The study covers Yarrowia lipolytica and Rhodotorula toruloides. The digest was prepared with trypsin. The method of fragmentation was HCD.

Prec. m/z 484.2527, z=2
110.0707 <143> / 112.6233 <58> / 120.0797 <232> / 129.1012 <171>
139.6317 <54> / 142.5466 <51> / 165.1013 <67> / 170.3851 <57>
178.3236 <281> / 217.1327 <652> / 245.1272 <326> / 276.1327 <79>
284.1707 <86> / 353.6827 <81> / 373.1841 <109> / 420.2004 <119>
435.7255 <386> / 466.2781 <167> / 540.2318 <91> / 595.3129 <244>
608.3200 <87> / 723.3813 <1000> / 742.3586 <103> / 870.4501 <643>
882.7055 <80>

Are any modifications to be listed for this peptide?
No reportable modification.

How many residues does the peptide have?
Number of residues: 7.

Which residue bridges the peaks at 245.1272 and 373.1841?
Spacing 128.0569 -> glutamine (Q), residue mass 128.0586.

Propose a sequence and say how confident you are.
  PFQEYRK, highly likely

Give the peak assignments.
120.08 immonium F
129.10 y1-H2O
217.13 a2
245.13 b2
276.13 internal FQ
353.68 y5-NH3++
373.18 b3
435.73 y6++
466.28 y3
595.31 y4
723.38 y5
870.45 y6

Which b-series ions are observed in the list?
b2 and b3.